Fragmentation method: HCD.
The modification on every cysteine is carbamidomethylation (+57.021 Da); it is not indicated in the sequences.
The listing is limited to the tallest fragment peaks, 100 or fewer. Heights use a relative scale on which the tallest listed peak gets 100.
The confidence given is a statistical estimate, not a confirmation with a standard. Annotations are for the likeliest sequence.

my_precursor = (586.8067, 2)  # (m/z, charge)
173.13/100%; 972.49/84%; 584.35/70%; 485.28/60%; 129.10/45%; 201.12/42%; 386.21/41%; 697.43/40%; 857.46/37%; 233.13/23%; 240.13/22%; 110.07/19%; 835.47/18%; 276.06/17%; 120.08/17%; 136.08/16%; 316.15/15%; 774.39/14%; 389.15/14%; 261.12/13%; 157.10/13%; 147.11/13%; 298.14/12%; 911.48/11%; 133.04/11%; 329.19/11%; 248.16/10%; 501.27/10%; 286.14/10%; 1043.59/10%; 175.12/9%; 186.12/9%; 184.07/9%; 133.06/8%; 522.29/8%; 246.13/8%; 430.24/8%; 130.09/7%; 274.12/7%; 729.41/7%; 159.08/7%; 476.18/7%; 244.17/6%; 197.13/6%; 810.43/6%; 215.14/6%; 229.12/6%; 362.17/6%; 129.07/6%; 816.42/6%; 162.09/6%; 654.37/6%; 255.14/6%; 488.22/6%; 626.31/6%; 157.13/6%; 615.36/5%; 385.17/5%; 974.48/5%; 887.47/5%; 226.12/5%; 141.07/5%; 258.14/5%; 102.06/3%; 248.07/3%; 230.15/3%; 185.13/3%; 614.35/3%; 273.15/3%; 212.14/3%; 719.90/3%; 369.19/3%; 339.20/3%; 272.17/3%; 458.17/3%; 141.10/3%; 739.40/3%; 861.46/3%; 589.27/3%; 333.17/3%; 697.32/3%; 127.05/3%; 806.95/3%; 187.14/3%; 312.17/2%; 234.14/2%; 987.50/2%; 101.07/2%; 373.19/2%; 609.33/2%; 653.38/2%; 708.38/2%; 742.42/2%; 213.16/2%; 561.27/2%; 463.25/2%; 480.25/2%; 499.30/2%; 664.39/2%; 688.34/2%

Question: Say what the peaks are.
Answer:
175.12	y1
272.17	y2
329.19	y3
386.21	y4
485.28	y5
584.35	y6
697.43	y7
857.46	y8
972.49	y9
201.12	b2
316.15	b3
476.18	b4
589.27	b5
688.34	b6
255.14	y2-NH3
312.17	y3-NH3
369.19	y4-NH3
298.14	b3-H2O
458.17	b4-H2O
173.13	a2
561.27	a5
129.10	int. VG-CO
157.10	int. VG
213.16	int. LV
229.12	int. LD
246.13	int. CL-CO
248.07	int. DC-CO
274.12	int. CL
276.06	int. DC
373.19	int. CLV
389.15	int. LDC
488.22	int. DCLV
133.04	Imm-C(cam)

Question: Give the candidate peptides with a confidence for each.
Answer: SLDCLVVGGPR (0.99)

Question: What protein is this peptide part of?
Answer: Integrin alpha-M (ITGAM, P11215), residues 788 to 798.